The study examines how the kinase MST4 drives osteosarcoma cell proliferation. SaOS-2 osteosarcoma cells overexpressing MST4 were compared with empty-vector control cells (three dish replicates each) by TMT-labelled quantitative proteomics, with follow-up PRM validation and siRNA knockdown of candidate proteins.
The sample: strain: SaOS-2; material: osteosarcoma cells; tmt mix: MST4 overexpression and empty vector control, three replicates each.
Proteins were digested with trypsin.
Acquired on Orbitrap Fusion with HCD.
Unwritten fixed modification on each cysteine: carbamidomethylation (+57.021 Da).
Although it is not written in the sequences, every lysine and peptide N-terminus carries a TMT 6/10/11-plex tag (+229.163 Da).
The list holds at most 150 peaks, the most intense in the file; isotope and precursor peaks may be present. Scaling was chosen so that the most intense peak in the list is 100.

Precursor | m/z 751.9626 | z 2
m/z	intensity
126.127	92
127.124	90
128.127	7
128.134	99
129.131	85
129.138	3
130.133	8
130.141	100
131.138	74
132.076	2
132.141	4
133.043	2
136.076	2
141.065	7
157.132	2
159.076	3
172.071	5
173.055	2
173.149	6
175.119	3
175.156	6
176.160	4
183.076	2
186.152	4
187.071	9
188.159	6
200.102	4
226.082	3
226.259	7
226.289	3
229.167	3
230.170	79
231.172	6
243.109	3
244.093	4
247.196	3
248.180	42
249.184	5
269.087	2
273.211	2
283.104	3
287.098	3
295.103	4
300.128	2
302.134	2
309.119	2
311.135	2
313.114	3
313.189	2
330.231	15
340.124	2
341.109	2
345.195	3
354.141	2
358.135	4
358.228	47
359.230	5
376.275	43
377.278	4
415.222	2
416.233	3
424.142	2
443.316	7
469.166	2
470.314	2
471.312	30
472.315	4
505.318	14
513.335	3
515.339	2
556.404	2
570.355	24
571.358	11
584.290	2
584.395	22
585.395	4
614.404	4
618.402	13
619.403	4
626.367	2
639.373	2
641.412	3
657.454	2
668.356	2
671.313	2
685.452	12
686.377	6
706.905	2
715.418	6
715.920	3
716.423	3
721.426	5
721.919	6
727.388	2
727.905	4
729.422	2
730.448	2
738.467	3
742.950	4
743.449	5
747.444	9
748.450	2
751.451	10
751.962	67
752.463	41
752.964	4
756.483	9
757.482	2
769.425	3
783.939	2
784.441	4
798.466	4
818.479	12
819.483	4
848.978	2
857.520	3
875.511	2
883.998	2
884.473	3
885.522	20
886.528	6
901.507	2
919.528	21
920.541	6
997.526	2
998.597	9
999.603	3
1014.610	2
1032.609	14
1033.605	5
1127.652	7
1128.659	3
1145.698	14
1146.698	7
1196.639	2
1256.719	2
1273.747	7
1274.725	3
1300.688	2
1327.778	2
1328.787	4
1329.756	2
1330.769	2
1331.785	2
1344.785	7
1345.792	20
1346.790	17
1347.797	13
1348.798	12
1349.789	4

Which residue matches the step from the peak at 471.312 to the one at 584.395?
With a residue mass of 113.084, leucine or isoleucine (L/I) matches the gap of 113.083.

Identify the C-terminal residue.
The residue is lysine (K).

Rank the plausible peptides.
QLLTAEIEK
Estimated confidence: 99%

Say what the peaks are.
mz,ion
376.275,y1
505.318,y2
618.402,y3
747.444,y4
818.479,y5
919.528,y6
1032.609,y7
1145.698,y8
358.228,b1
471.312,b2
584.395,b3
756.483,b5
885.522,b6
998.597,b7
1127.652,b8
1014.610,y7-H2O
738.467,b5-H2O
330.231,a1
443.316,a2
556.404,a3
742.950,precursor-H2O²⁺
743.449,precursor-NH3²⁺
751.962,precursor²⁺
302.134,internal TAE
230.170,cleaved tag
126.127,tag reporter
127.124,tag reporter
128.127,tag reporter
128.134,tag reporter
129.131,tag reporter
129.138,tag reporter
130.133,tag reporter
130.141,tag reporter
131.138,tag reporter
132.141,tag reporter isotope
231.172,cleaved tag isotope
359.230,b1 isotope
377.278,y1 isotope
472.315,b2 isotope
585.395,b3 isotope
619.403,y3 isotope
748.450,y4 isotope
752.463,precursor²⁺ isotope
752.964,precursor²⁺ 2nd isotope
757.482,b5 isotope
819.483,y5 isotope
886.528,b6 isotope
999.603,b7 isotope
1033.605,y7 isotope
1128.659,b8 isotope
1146.698,y8 isotope

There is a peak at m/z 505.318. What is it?
Assignment for m/z 505.318: y2, i.e. the last 2 residues (EK), charge 1+.